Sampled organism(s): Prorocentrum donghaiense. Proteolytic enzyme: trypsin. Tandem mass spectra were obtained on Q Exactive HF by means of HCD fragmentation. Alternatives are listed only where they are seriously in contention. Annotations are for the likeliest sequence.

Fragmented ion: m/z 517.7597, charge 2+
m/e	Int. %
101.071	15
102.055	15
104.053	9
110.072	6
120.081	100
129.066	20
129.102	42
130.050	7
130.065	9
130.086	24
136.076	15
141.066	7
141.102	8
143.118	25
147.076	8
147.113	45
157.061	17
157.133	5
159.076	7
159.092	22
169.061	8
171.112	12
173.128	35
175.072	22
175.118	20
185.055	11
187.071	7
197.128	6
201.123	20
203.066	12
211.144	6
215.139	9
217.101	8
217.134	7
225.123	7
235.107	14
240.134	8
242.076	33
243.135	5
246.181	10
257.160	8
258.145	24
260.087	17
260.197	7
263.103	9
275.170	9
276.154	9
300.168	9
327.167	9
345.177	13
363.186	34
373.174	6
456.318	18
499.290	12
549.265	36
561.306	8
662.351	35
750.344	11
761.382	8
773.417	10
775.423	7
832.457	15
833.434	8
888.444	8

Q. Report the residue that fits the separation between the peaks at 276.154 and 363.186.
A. Here the gap is 87.032, a match for serine (S) with its residue mass of 87.032.

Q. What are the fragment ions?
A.
ion	m/z
y1	147.113
y2	276.154
y3	363.186
y4	549.265
y5	662.351
y7	832.457
b2	203.066
b3	260.087
b4	373.174
y1-H2O	129.102
y1-NH3	130.086
y2-H2O	258.145
y3-H2O	345.177
b2-H2O	185.055
b3-H2O	242.076
a2	175.072
immonium E	102.055
immonium W	159.092

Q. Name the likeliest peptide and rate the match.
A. N[Deamidated]SGIIWSEK - 98%

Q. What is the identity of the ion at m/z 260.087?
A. The signal at m/z 260.087 is annotated b3: the first 3 residues (NSG), charge 1+.

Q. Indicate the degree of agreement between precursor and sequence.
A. The theoretical value, m/z 517.7613, yields a relative error of -3.1 ppm.

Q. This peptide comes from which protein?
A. Cytochrome c domain-containing protein (PCOR1329_LOCUS53131, A0ABN9UZB4, Prorocentrum cordatum), residues 95 to 103.